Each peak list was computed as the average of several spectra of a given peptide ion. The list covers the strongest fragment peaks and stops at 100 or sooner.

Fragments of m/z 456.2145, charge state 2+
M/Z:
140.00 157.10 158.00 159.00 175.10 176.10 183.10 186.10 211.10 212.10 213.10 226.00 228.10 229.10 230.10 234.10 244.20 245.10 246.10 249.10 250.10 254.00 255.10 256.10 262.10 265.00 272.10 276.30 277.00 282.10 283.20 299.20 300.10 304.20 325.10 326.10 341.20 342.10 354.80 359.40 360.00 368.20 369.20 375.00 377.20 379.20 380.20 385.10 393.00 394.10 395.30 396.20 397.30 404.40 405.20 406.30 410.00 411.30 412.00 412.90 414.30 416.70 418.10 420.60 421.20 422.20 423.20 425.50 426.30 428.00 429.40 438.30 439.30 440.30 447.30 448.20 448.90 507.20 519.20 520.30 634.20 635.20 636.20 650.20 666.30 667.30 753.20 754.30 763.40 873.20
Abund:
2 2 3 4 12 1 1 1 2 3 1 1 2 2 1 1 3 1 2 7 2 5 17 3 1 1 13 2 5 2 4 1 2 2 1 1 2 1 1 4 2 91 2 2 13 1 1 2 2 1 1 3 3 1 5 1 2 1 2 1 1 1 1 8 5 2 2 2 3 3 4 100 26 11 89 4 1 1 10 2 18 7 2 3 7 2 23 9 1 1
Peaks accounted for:
* 158.00 = y1-NH3+
* 159.00 = b2+
* 175.10 = y1+
* 228.10 = b3-H2O+
* 304.20 = y2+
* 368.20 = y6-H2O++
* 377.20 = y6++
* 405.20 = y3+
* 406.30 = y3+ iso1
* 447.30 = precursor-H2O++
* 519.20 = y4+
* 520.30 = y4+ iso1
* 666.30 = y5+
* 667.30 = y5+ iso1
* 753.20 = y6+
* 754.30 = y6+ iso1
Top hit: ASSFNTER, 99%
Mods: none
Formula: C37H58N12O15
Theoretical neutral mass: 910.4145 Da
Intensity explained: 45%
Cleavages seen: 6 of 7
Source protein: GDP-mannose 4,6-dehydratase (gmd, P0AC88)
Taxon: Escherichia coli
Order taken from the database: A1-S2

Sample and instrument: organism=Escherichia coli. Fragmentation type: CID. Fragment masses are of low resolution, good to about 0.5 m/z.